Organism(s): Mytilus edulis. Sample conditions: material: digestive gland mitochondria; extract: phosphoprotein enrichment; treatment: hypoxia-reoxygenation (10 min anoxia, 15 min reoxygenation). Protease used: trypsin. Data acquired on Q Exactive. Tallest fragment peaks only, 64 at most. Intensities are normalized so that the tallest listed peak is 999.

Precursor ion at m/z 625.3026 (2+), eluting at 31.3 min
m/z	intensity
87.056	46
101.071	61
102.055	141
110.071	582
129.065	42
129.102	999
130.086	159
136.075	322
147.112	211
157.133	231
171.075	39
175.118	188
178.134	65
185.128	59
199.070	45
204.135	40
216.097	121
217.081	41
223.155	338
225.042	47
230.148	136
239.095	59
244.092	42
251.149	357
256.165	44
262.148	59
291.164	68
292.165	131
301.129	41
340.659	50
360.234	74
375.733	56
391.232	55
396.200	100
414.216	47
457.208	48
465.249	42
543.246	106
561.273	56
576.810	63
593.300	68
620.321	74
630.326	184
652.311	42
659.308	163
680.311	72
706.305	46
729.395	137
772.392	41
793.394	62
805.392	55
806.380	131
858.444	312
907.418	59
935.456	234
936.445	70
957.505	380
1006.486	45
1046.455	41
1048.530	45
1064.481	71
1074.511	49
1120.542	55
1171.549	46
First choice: HLYHELYM(ox)K 0.95
Mods: oxidation on M8; Matched intensity: 52%; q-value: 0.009; Precursor neutral mass: 1248.591 Da; Order taken from the database: H1-L2, H4-E5, Y7-M8
Marked peaks: 102.055 (immonium E), 110.071 (immonium H), 129.102 (y1-H2O), 130.086 (y1-NH3), 136.075 (immonium Y), 147.112 (y1), 223.155 (a2), 230.148 (y2-CH4SO), 251.149 (b2), 340.659 (b5(2+)), 396.200 (b3-H2O), 414.216 (b3), 457.208 (y3), 543.246 (b8-H2O(2+)), 593.300 (precursor-CH4SO(2+)), 680.311 (b5), 772.392 (y6-CH4SO), 793.394 (b6), 935.456 (y7-CH4SO)